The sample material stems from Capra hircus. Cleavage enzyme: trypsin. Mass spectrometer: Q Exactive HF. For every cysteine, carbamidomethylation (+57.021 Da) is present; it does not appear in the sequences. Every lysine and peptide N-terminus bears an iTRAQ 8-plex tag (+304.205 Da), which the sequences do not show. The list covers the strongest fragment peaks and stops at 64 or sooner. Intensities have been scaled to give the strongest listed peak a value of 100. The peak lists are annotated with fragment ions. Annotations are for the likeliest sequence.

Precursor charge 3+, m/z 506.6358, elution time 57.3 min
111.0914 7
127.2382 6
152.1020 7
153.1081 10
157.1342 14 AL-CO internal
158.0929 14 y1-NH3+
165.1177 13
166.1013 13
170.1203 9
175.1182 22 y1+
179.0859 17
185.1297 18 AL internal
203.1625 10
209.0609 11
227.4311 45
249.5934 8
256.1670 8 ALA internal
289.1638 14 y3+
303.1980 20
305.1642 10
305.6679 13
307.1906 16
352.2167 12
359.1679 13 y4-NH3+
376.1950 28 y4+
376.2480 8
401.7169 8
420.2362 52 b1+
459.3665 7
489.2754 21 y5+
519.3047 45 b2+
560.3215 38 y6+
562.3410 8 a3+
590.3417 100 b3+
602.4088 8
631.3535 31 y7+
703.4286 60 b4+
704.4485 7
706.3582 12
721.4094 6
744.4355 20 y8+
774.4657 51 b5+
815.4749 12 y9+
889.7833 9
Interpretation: DVALALAALSGGR
Est. probability: 0.99
Modifications: only the fixed ones
Molecular formula: C59[13C]7H116N19[15N]O20
Error: -1.6 ppm
Matched intensity: 66%
Bond coverage: 11 of 12
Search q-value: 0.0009
Precursor neutral mass: 1516.886 Da
Stretches of unproven order: none